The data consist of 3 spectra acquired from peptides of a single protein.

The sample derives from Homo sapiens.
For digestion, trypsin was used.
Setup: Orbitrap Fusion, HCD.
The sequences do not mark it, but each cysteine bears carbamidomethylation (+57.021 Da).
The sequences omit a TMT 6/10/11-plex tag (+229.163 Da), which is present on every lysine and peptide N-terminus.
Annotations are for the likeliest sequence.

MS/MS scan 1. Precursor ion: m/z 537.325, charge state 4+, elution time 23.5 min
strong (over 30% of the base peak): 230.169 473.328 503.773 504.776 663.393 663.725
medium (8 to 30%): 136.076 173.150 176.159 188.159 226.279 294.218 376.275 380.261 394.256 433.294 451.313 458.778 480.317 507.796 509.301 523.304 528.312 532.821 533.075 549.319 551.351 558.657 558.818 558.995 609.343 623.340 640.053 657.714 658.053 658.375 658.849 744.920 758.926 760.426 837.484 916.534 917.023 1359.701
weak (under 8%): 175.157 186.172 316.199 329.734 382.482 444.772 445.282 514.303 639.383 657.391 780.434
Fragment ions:
y1	376.275
y2	473.328
y4(2+)	451.313
y6(2+)	551.351
y9(2+)	744.920
y10(2+)	780.434
b1(2+)	294.218
b2(2+)	329.734
b3(2+)	394.256
b4	916.534
b4(2+)	458.778
b5(2+)	523.304
b6(2+)	558.818
b7(2+)	623.340
b8(2+)	658.849
b9(2+)	837.484
b9(3+)	558.657
b5-H2O(2+)	514.303
prec-H2O(4+)	532.821
prec-NH3(4+)	533.075
tag ion	230.169
b9(3+) 13C	558.995
Possible identities:
1. KAEEEAEAKPK	0.99

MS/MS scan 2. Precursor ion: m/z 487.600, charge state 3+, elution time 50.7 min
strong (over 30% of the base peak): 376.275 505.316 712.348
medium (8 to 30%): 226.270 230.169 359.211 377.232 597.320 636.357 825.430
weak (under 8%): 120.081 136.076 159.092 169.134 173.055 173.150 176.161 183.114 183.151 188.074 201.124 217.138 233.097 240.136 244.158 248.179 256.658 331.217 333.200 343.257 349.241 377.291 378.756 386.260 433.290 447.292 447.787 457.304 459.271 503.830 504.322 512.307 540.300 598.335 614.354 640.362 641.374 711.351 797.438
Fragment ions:
y1	376.275
y2	505.316
y3	636.357
b2	540.300
b3	597.320
b4	712.348
b5	825.430
y2-H2O(2+)	244.158
a1	349.241
a2	512.307
a5	797.438
int GD	173.055
imm F	120.081
imm Y	136.076
tag ion	230.169
Possible identities:
1. FYGDLMEK	0.99

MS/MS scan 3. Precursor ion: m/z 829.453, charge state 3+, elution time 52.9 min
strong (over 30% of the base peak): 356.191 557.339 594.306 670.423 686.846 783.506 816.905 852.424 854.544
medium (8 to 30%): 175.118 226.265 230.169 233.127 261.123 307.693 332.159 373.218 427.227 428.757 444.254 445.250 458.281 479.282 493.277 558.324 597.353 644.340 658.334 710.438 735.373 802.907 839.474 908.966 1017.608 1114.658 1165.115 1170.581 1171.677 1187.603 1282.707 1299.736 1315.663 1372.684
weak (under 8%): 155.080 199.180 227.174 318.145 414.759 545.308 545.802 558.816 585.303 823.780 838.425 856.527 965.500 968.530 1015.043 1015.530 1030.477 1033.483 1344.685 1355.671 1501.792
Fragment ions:
y1	175.118
y3	373.218
y4	444.254
y5	557.339
y6	670.423
y7	783.506
y8	854.544
y9	1017.608
y10	1114.658
y11	1171.677
y12	1299.736
y14	1501.792
y18(2+)	1015.043
b2	458.281
b3(2+)	307.693
b5(2+)	428.757
b6(2+)	493.277
b8	1187.603
b8(2+)	594.306
b9	1315.663
b9(2+)	658.334
b10	1372.684
b10(2+)	686.846
b11(2+)	735.373
b12(2+)	816.905
b13(2+)	852.424
b14(2+)	908.966
b15(2+)	965.500
y3-NH3	356.191
y4-NH3	427.227
y12-NH3	1282.707
b3-NH3	597.353
b4-NH3	710.438
b5-NH3	839.474
b6-NH3	968.530
b8-NH3	1170.581
b8-H2O(2+)	585.303
b10-NH3	1355.671
a10	1344.685
prec-NH3(3+)	823.780
int GP	155.080
int II-CO	199.180
int II	227.174
int PY-CO	233.127
int PY	261.123
int GPY	318.145
int PYA	332.159
int PYAII	558.324
tag ion	230.169
Possible identities:
1. IDRIEESDQGPYAIILAPTR	0.99

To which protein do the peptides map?
Probable ATP-dependent RNA helicase DDX23 (DDX23, Q9BUQ8).

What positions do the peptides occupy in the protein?
KAEEEAEAKPK (152-162), FYGDLMEK (319-326), IDRIEESDQGPYAIILAPTR (459-478).

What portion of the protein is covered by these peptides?
Together they cover 39 out of 820 residues (5%).